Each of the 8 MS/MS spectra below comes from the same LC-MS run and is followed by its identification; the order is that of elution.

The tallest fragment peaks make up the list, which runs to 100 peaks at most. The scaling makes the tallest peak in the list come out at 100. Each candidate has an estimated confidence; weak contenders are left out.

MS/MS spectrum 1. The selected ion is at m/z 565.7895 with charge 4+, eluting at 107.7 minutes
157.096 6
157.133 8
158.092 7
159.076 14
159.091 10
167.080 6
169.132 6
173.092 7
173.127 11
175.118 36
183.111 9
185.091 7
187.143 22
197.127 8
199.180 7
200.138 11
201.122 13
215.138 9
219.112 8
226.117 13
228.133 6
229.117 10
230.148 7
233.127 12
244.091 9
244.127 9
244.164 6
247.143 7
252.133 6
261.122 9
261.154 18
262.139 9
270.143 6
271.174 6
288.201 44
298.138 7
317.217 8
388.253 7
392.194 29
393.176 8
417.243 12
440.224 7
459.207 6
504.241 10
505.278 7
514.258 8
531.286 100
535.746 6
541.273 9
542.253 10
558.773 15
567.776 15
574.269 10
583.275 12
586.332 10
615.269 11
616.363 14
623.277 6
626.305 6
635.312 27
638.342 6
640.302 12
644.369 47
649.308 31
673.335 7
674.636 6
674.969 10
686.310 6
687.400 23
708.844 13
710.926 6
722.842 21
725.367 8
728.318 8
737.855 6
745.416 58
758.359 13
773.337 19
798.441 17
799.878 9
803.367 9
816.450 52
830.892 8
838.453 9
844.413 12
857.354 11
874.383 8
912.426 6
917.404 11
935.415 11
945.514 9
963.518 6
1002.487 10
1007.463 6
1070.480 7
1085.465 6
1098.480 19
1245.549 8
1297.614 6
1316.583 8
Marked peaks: 175.118 y1 +R; 288.201 y2 +L; 417.243 y3 +E; 531.286 y4 +N; 644.369 y5 +I; 745.416 y6 +T; 816.450 y7 +A; 963.518 y8 +F; 626.305 y16 3+; 200.138 b2 +KA; 228.133 b5 2+ +PSA; 567.776 b11 2+; 1297.614 b12 +Y; 649.308 b12 2+; 722.842 b13 2+ +F; 758.359 b14 2+ +A; 158.092 y1-NH3; 271.174 y2-NH3; 514.258 y4-NH3; 798.441 y7-H2O; 945.514 y8-H2O; 183.111 b2-NH3; 558.773 b11-H2O 2+; 640.302 b12-H2O 2+; 799.878 b15-H2O 2+; 157.096 PS-CO internal; 167.080 PS-H2O internal; 173.092 AT internal; 185.091 PS internal; 187.143 TI-CO internal; 197.127 TI-H2O internal; 215.138 TI internal; 219.112 FA internal; 244.091 NE internal
Top candidate: KAPSAGRDYTSYFATINELR
How sure: very strong, 99%
Close rivals: n/a
Monoisotopic mass: 2259.1284 Da; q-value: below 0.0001; Protein: Keratin 99 (LOC115581206, A0A671TU92)
Apparently also in the isolation window: SADDRLDTKYPYVC[+57.0215]HAELNAIMNK, charge 5, m/z 565.67; its peaks: 159.076 b2; 261.154 y2; 392.194 y3; 505.278 y4; 773.337 b7; 874.383 b8

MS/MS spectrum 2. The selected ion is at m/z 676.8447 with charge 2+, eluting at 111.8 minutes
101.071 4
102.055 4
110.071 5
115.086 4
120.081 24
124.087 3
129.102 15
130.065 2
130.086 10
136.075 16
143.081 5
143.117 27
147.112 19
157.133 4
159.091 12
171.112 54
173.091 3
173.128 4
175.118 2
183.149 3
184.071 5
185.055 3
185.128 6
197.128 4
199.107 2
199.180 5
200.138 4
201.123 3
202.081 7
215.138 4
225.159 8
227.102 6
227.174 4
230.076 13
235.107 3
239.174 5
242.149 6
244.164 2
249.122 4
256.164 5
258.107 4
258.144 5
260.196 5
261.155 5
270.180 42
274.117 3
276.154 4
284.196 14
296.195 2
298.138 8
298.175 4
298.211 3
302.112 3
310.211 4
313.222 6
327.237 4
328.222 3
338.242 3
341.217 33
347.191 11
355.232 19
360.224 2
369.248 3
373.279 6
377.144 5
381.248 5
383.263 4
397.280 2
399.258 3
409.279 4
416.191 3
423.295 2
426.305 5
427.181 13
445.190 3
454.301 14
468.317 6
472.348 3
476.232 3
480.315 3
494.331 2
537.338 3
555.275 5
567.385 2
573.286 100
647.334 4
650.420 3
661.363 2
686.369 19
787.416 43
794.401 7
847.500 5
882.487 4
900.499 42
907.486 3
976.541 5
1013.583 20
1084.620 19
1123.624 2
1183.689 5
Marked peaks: 147.112 y1 +K; 260.196 y2 +I; 373.279 y3 +L; 472.348 y4 +V; 310.211 y5 2+ +F; 847.500 y7 +NN; 976.541 y8 +E; 230.076 b2 +ND; 377.144 b3 +F; 129.102 y1-H2O; 130.086 y1-NH3; 202.081 a2; 102.055 immonium E; 120.081 immonium F
Top candidate: NDFENNFVLIK
How sure: strong, 90%
Close rivals: n/a
Monoisotopic mass: 1351.6772 Da; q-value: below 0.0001; Protein: Keratin, type II cytoskeletal 8-like (LOC115583920, A0A671XHD7)
Apparently also in the isolation window: AVVALLTIPEAEK, charge 2, m/z 677.40; its peaks: 171.112 b2; 270.180 b3; 276.154 y2; 341.217 b4; 347.191 y3; 454.301 b5; 476.232 y4; 567.385 b6; 573.286 y5; 686.369 y6; 787.416 y7; 900.499 y8; 1013.583 y9; 1084.620 y10; 1183.689 y11

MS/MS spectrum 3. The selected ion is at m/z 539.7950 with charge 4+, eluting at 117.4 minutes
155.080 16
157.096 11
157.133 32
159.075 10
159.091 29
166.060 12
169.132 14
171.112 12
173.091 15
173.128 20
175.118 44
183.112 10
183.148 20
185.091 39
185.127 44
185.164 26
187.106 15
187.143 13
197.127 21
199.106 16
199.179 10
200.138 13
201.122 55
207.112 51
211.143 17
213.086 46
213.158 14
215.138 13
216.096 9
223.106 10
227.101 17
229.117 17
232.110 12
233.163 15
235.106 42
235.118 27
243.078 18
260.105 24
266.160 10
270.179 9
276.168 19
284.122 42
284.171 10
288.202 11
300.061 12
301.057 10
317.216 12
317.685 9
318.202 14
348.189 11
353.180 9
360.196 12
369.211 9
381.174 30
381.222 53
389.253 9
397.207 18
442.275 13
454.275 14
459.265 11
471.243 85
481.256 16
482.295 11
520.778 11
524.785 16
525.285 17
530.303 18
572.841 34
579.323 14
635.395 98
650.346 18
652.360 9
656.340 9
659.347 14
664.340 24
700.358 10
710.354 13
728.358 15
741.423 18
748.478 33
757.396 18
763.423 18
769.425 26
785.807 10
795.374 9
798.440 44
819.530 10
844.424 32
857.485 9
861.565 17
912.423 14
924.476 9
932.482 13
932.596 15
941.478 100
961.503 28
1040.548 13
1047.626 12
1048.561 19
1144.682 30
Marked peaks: 284.171 y2 +HK; 381.222 y3 +P; 656.340 y5 +FQ; 757.396 y6 +T; 844.424 y7 +S; 941.478 y8 +P; 471.243 y8 2+; 1040.548 y9 +V; 520.778 y9 2+; 276.168 b2 +FK; 389.253 b3 +L; 769.425 b7; 932.482 b8 +Y; 266.160 y2-H2O; 741.423 a7
Top candidate: FKLPPGEYAIVPSTFQPHK
How sure: very strong, 99%
Close rivals: n/a
Monoisotopic mass: 2155.1466 Da; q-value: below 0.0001; Protein: calpain-2 (LOC115597148, A0A671YQ70)

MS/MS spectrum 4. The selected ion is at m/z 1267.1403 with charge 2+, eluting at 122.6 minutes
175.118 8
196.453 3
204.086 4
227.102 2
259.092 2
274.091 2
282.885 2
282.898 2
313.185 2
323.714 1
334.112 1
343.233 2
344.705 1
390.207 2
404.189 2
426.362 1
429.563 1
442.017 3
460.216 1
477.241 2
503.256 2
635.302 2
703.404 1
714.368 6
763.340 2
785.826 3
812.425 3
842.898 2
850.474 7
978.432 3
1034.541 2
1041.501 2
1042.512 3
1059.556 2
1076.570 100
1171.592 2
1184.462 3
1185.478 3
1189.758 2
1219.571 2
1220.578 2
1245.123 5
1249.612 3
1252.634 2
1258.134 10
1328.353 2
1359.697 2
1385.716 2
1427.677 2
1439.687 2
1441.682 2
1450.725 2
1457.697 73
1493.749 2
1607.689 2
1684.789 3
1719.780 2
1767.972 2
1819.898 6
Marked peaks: 175.118 y1 +R; 390.207 y4 +GAS; 477.241 y5 +S; 703.404 y7 +II; 850.474 y8 +F; 1076.570 y10 +PE; 1819.898 y17; 714.368 b6; 1041.501 b9 +PTE; 1457.697 b13; 460.216 y5-NH3; 1059.556 y10-NH3; 1439.687 b13-H2O; 1258.134 precursor-H2O 2+; 227.102 PE internal
Top candidate: GVSWQRPTELTSDPEFIISGASR
How sure: strong, 90%
Close rivals: n/a
Monoisotopic mass: 2532.2609 Da; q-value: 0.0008

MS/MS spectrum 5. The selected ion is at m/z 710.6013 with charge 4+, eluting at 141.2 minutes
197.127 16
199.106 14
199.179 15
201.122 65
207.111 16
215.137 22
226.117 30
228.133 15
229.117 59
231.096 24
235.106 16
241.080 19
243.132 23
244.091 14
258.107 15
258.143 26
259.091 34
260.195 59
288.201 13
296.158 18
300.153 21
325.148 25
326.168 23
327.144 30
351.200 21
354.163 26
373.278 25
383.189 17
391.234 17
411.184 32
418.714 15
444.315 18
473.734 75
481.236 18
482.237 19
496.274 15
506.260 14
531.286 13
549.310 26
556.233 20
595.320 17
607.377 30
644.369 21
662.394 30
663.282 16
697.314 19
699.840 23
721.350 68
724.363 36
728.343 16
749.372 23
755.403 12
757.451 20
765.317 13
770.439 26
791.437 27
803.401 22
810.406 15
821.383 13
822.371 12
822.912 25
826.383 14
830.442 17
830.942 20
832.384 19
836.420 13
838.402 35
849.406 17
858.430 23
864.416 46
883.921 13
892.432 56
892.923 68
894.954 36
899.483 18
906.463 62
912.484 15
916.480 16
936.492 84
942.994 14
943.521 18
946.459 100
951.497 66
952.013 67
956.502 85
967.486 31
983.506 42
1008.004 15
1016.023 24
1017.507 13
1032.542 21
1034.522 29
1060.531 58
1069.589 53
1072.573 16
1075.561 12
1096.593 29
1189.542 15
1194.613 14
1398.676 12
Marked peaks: 260.195 y2 +IK; 373.278 y3 +I; 607.377 y5 +AY; 1398.676 y11; 699.840 y11 2+; 749.372 y12 2+ +V; 822.912 y13 2+ +F; 858.430 y14 2+ +A; 1008.004 y17 2+ +IDA; 259.091 b2 +EE; 728.343 b7; 241.080 b2-H2O; 354.163 b3-H2O; 411.184 b4-H2O; 231.096 a2
Top candidate: EELGIEGPIDAAFVC[+57.0215]EDHHIAYIIK
How sure: strong, 90%
Close rivals: n/a
Monoisotopic mass: 2838.3898 Da; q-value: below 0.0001
Apparently also in the isolation window: VELEARVDALQDEINFLR, charge 3, m/z 710.71; its peaks: 229.117 b2; 288.201 y2; 549.310 y4; 662.394 y5; 791.437 y6; 906.463 y7; 983.506 b9; 1034.522 y8; 1096.593 b10

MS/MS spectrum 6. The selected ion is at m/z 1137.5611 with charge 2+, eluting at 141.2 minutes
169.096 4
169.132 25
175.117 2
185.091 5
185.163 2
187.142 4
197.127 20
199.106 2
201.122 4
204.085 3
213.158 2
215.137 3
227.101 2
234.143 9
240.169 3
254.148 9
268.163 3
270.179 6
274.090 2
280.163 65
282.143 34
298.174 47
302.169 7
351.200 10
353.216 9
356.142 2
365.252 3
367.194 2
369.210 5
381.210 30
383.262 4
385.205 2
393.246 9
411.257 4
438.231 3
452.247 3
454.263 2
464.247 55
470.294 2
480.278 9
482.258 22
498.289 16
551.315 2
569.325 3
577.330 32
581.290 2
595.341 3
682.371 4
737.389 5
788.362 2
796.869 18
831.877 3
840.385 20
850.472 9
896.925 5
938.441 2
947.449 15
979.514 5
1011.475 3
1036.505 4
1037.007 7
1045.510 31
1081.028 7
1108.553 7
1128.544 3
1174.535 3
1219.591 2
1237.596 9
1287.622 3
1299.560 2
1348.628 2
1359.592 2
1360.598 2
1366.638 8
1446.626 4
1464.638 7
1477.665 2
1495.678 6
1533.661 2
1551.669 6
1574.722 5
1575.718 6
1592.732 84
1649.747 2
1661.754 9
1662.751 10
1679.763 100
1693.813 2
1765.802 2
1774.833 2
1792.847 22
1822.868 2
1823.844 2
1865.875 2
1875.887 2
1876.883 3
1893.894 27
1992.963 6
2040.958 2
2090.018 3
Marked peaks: 234.143 y2 +SK; 452.247 y4 +AF; 581.290 y5 +E; 737.389 y6 +R; 850.472 y7 +L; 979.514 y8 +E; 1108.553 y9 +E; 1237.596 y10 +E; 1366.638 y11 +E; 1495.678 y12 +E; 1592.732 y13 +P; 796.869 y13 2+; 1679.763 y14 +S; 840.385 y14 2+; 1792.847 y15 +I; 896.925 y15 2+; 1992.963 y17 +VT; 2090.018 y18 +P; 1045.510 y18 2+; 1081.028 y19 2+ +A; 185.091 b2 +[+42.0106]-AA; 282.143 b3 +P; 381.210 b4 +V; 482.258 b5 +T; 595.341 b6 +I; 682.371 b7 +S; 1693.813 b15; 1822.868 b16 +E; 1893.894 b17 +A; 947.449 b17 2+; 2040.958 b18 +F; 1219.591 y10-H2O; 1348.628 y11-H2O; 1477.665 y12-H2O; 1574.722 y13-H2O; 1575.718 y13-NH3; 788.362 y13-NH3 2+; 1661.754 y14-H2O; 1662.751 y14-NH3; 831.877 y14-NH3 2+; 1774.833 y15-H2O; 1036.505 y18-H2O 2+; 464.247 b5-H2O; 577.330 b6-H2O; 1875.887 b17-H2O; 1876.883 b17-NH3; 938.441 b17-H2O 2+; 254.148 a3; 353.216 a4; 454.263 a5; 1128.544 precursor-H2O 2+; 169.096 AP internal; 169.132 PV-CO internal; 187.142 TI-CO internal; 197.127 PV internal; 199.106 PE-CO internal; 201.122 VT internal; 215.137 TI internal; 227.101 PE internal; 268.163 APV internal; 280.163 PVT-H2O internal; 298.174 PVT internal; 302.169 TIS internal; 356.142 PEE internal; 369.210 APVT internal; 411.257 PVTI internal; 498.289 PVTIS internal; 1037.007 y18-H2O 2+ isotope
Top candidate: [+42.0106]-AAPVTISPEEEEELREAFSK
How sure: very strong, 99%
Close rivals: n/a
Monoisotopic mass: 2273.1063 Da; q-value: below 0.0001; Protein: Lymphocyte cytosolic protein 1 (L-plastin) (LCP1, A0A671TQQ4)

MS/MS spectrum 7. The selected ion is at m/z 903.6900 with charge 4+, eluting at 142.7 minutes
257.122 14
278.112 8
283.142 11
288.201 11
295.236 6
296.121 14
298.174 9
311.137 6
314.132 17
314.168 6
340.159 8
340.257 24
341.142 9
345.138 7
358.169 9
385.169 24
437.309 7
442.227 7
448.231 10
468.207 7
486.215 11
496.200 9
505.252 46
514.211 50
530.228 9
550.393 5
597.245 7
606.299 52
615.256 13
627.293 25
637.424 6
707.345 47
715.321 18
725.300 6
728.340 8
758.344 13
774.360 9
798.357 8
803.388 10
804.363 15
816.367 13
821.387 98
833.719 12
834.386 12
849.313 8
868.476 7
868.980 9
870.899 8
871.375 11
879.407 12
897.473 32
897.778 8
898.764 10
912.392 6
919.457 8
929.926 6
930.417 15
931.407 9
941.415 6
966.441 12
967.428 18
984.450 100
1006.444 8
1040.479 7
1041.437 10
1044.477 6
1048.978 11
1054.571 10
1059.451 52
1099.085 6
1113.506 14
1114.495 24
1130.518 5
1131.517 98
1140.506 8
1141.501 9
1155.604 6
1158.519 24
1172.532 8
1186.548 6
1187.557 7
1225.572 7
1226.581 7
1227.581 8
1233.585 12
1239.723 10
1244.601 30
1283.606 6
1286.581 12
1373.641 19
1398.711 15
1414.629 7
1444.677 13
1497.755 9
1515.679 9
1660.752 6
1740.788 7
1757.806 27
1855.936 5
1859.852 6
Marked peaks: 288.201 y2 +LR; 448.231 y3 +C[+57.0215]; 505.252 y4 +G; 606.299 y5 +T; 707.345 y6 +T; 821.387 y7 +N; 984.450 y8 +Y; 1131.517 y9 +F; 1244.601 y10 +I; 1373.641 y11 +E; 1444.677 y12 +A; 1660.752 y14 +SE; 1757.806 y15 +P; 879.407 y15 2+; 929.926 y16 2+ +T; 340.257 b3 +ILI; 437.309 b4 +P; 550.393 b5 +L; 637.424 b6 +S; 1054.571 b11; 1398.711 b14 +TNE; 804.363 y7-NH3; 966.441 y8-H2O; 967.428 y8-NH3; 1113.506 y9-H2O; 1114.495 y9-NH3; 1226.581 y10-H2O; 1227.581 y10-NH3; 1740.788 y15-NH3; 870.899 y15-NH3 2+; 1048.978 y18-H2O 2+; 257.122 QQ internal; 278.112 YN internal; 283.142 FY-CO internal; 296.121 PSE-H2O internal; 298.174 PLS internal; 311.137 FY internal; 314.132 PSE internal; 314.168 AEI internal; 340.159 QQT-H2O internal; 345.138 ETN internal; 358.169 QQT internal; 385.169 PSEA internal; 442.227 PLSGS internal; 514.211 PSEAE internal; 627.293 PSEAEI internal
Top candidate: ILIPLSGSSGETNEVQQTPSEAEIFYNTTGC[+57.0215]LR
How sure: very strong, 99%
Close rivals: n/a
Monoisotopic mass: 3610.7461 Da; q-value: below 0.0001; Protein: Plakophilin 3a (PKP3, A0A671U3G5)

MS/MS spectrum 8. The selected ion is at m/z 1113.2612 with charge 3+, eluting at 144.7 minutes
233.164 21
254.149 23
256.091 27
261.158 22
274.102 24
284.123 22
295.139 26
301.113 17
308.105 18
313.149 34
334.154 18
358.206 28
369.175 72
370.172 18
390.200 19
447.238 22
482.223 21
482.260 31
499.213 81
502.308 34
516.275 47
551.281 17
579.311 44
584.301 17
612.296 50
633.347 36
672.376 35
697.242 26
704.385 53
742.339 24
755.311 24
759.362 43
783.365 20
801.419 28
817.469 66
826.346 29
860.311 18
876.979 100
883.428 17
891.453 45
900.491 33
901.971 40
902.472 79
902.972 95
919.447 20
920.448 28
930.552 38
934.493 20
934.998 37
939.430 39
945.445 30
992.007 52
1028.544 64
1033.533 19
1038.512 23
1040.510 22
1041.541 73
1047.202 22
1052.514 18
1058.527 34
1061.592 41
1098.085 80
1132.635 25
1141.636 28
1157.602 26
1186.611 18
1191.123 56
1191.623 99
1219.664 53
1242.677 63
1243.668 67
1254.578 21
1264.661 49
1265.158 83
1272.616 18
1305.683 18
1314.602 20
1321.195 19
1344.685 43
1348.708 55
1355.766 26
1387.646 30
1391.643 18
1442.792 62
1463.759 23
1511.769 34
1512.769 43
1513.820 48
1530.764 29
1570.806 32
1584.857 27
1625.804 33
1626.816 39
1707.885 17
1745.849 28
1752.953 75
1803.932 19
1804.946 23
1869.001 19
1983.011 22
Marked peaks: 516.275 y6; 672.376 y7 +R; 801.419 y8 +E; 900.491 y9 +V; 1028.544 y10 +Q; 1141.636 y11 +I; 1242.677 y12 +T; 1355.766 y13 +L; 1442.792 y14 +S; 1513.820 y15 +A; 1584.857 y16 +A; 1752.953 y18 +PA; 876.979 y18 2+; 934.493 y19 2+ +D; 992.007 y20 2+ +D; 1041.541 y21 2+ +V; 1098.085 y22 2+ +L; 1191.123 y23 2+ +W; 1264.661 y24 2+ +F; 1321.195 y25 2+ +L; 1047.202 y30 3+; 1512.769 y29-H2O 2+; 551.281 b6-NH3; 284.123 DPA internal; 295.139 PTN-H2O internal; 301.113 NGE internal; 313.149 PTN internal; 370.172 PTNG internal; 390.200 ELF internal; 447.238 LFW internal; 499.213 PTNGE internal; 612.296 PTNGEL internal; 934.998 y19 2+ isotope; 1191.623 y23 2+ isotope; 1265.158 y24 2+ isotope
Top candidate: VVPTNGELFWLVDDPAAASLTIQVERPGSGAK
How sure: strong, 90%
Close rivals: n/a
Monoisotopic mass: 3336.7354 Da; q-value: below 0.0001; Protein: 6-phosphogluconolactonase (PGLS, A0A671XR35)

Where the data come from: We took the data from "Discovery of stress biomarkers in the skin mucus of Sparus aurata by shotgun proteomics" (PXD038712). The sample originates from Sparus aurata. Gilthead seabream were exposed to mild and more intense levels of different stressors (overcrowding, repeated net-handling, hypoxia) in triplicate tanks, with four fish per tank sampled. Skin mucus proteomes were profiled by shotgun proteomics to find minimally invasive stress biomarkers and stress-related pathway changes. Recorded for this sample: material: skin mucus; treatment: hypoxia. The sample was digested using trypsin. Acquired on Q Exactive.